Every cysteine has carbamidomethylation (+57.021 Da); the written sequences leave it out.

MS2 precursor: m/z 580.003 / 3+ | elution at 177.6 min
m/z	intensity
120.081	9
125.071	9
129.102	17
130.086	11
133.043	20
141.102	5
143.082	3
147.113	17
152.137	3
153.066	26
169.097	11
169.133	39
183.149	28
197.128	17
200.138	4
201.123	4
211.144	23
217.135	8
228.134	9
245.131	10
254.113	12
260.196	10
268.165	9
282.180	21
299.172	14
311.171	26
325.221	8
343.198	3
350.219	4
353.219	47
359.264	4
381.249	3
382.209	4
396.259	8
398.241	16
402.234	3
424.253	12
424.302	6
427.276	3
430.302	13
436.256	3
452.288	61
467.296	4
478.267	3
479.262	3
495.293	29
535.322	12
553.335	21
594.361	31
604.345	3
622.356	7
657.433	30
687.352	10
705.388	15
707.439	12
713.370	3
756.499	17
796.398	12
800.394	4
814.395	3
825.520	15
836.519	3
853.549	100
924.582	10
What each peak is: 853.55 [y(8)] | 452.29 [b(5)] | 353.22 [b(4)] | 169.13 [int(PV-CO)] | 594.36 [int(PVNIAV)] | 657.43 [y(6)] | 495.29 [int(PVNIA)] | 183.15 [a(2)] | 311.17 [int(PVN)] | 211.14 [b(2)] | 282.18 [b(3)] | 553.34 [b(6)] | 133.04 [immonium C(cam)] | 756.50 [y(7)] | 147.11 [y(1)] | 197.13 [int(PV)] | 129.10 [y(1)-H2O] | 398.24 [int(VNIA)] | 299.17 [int(NIA)] | 430.30 [y(4)] | 535.32 [b(6)-H2O] | 796.40 [b(8)-H2O] | 424.25 [int(PVNI)] | 130.09 [y(1)-NH3] | 169.10 [int(AP)] | 260.20 [y(2)] | 924.58 [y(9)] | 228.13 [int(NI)] | 268.17 [int(APV)] | 325.22 [a(4)] | 141.10 [int(AP-CO)] | 201.12 [int(VT)] | 359.26 [y(3)] | 200.14 [int(NI-CO)] | 382.21 [int(APVN)] | 143.08 [int(AA)] | 343.20 [int(AAVT)] | 427.28 [y(8)++] | 713.37 [b(7)] | 836.52 [y(8)-NH3]
Possible peptides:
1. PLAAVTCTAPVNIAVIK [99%]
Modified residues: only the fixed ones
Calculated monoisotopic mass: 1736.9859 Da
Matched intensity: 80%
Source protein: Diphosphomevalonate decarboxylase (MVD, P53602)
Position in protein: 6-22
Species: Homo sapiens
Measured neutral mass: 1736.987 Da
Residues the ladder does not order: P1-L2, N12-I13

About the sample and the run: The origin of the sample is Homo sapiens. The sample: material: cell line; strain: JHOS2. The digesting enzyme was trypsin. Precursors were fragmented using HCD.